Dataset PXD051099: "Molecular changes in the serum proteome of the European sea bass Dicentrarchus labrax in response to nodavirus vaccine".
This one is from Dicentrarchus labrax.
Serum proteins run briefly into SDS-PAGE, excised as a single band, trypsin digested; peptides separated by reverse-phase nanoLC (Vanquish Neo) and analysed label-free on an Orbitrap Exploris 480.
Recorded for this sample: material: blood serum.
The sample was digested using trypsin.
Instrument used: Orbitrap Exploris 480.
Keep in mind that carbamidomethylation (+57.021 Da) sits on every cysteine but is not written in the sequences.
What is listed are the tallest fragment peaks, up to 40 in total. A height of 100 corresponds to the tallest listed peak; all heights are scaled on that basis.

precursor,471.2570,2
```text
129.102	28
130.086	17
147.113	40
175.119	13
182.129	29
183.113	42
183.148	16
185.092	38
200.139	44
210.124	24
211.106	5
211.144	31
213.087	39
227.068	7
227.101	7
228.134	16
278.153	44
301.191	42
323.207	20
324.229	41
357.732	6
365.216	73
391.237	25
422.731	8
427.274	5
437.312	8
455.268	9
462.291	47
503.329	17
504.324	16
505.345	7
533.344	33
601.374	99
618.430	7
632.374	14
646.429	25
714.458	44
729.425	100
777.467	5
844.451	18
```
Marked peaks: {"y1 +R": 175.119, "y4 +SLK": 503.329, "y5 +E": 632.374, "y6 +P": 729.425, "y6++": 365.216, "y7 +D": 844.451, "y7++": 422.731, "b2 +PD": 213.087, "a2": 185.092}
Best match: PDPESLKR
How sure: very high, 99%
Theoretical neutral mass: 940.4978 Da
Error: +1.8 ppm
Share of listed intensity explained: 29%
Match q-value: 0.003
Residues whose order the peaks leave open: S5-K7